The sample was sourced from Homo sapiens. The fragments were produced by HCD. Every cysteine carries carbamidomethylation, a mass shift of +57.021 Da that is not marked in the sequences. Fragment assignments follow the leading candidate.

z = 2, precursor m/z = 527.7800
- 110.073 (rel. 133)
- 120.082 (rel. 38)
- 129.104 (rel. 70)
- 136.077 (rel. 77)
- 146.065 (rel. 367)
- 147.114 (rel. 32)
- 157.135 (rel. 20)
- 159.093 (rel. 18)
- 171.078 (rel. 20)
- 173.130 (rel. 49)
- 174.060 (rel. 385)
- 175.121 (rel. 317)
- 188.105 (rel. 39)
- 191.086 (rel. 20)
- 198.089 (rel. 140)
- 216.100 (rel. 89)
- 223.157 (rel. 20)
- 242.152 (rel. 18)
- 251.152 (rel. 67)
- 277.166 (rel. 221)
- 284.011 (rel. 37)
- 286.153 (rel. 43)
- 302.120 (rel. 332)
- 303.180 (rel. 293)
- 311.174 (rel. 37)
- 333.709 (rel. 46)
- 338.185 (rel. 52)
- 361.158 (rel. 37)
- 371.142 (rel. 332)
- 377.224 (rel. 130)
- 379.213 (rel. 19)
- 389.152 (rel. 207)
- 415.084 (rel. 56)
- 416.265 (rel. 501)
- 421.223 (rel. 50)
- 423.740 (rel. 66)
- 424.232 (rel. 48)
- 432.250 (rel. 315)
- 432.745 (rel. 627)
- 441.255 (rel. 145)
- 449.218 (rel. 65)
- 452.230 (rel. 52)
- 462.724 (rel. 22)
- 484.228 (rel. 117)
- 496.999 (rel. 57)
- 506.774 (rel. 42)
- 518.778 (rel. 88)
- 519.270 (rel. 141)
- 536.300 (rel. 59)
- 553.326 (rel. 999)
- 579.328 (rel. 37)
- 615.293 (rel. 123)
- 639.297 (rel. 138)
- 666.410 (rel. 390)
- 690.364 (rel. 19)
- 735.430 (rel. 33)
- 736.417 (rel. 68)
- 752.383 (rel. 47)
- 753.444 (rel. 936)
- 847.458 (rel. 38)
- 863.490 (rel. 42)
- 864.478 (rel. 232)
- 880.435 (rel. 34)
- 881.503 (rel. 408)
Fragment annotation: 110.073 is imm H, 146.065 is a1, 174.060 is b1, 175.121 is y1, 188.105 is int. QS-CO, 198.089 is int. QS-H2O, 216.100 is int. QS, 223.157 is int. LH-CO, 242.152 is int. LQ, 251.152 is int. LH, 277.166 is y4++, 286.153 is y2-NH3, 302.120 is b2, 303.180 is y2, 333.709 is y5++, 338.185 is int. SLH, 361.158 is a3, 371.142 is b3-H2O, 377.224 is y6++, 379.213 is int. HLQ, 389.152 is b3, 416.265 is y3, 432.250 is y7-H2O++, 432.745 is y7-NH3++, 441.255 is y7++, 484.228 is b4-H2O, 518.778 is precursor-H2O++, 519.270 is precursor-NH3++, 536.300 is y4-NH3, 553.326 is y4, 639.297 is b5, 666.410 is y5, 735.430 is y6-H2O, 736.417 is y6-NH3, 752.383 is b6, 753.444 is y6, 863.490 is y7-H2O, 864.478 is y7-NH3, 880.435 is b7, 881.503 is y7
ID: (ac)-MQSLHLQR
Assignment confidence: high, 99%
Other possibilities: none found
Elemental formula: C44H75N15O13S | Monoisotopic mass: 1053.5389 Da | Precursor mass error: +6.2 ppm | From protein: Rho GTPase-activating protein 12 (ARHGAP12, Q8IWW6) | Protein's organism: Homo sapiens | Observed mass: 1053.545 Da